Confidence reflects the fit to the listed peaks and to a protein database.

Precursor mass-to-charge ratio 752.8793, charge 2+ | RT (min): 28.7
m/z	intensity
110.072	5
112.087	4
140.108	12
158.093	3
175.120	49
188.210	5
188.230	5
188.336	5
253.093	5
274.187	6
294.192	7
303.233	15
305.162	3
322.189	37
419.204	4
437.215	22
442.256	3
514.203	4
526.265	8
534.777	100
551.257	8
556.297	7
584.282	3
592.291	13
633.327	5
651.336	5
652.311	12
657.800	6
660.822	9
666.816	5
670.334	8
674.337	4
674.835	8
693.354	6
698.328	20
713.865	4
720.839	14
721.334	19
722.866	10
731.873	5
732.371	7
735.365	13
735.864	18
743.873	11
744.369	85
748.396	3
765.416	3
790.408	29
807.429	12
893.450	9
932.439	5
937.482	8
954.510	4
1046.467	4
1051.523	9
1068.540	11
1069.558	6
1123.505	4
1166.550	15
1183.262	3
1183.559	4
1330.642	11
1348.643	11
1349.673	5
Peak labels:
- 175.12: y1 +R
- 807.43: y6
- 954.51: y7 +F
- 1068.54: y8 +N
- 534.78: y8(2+)
- 592.29: y9(2+) +D
- 660.82: y10(2+) +H
- 322.19: b2 +K(+56.03)H
- 437.22: b3 +D
- 551.26: b4 +N
- 698.33: b5 +F
- 932.44: b7 +PH
- 1330.64: b10 +NQR
- 158.09: y1-NH3
- 442.26: y3-NH3
- 556.30: y4-NH3
- 693.35: y5-NH3
- 790.41: y6-NH3
- 937.48: y7-NH3
- 1051.52: y8-NH3
- 526.27: y8-NH3(2+)
- 1166.55: y9-NH3
- 652.31: y10-NH3(2+)
- 305.16: b2-NH3
- 419.20: b3-H2O
- 294.19: a2
- 670.33: a5
- 743.87: prec-H2O(2+)
- 744.37: prec-NH3(2+)
- 253.09: internal HD
- 514.20: internal HDNF
- 633.33: internal PHNQR
- 110.07: immonium H
- 112.09: immonium R-NH3
Hits:
1. K(+56.03)HDNFPHNQRR, 80%
2. (+56.03)-KHDNFPHNQRR, 5%
Protein's organism: Homo sapiens
Neutral mass: 1503.744 Da

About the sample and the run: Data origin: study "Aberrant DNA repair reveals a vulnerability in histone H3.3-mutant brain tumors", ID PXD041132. The material is from Homo sapiens. The sample: strain: U2OS; material: cells (histone gel bands from total extract). Enzymatic digestion was performed using trypsin. The instrument in this experiment was Q Exactive HF; ions were fragmented by HCD.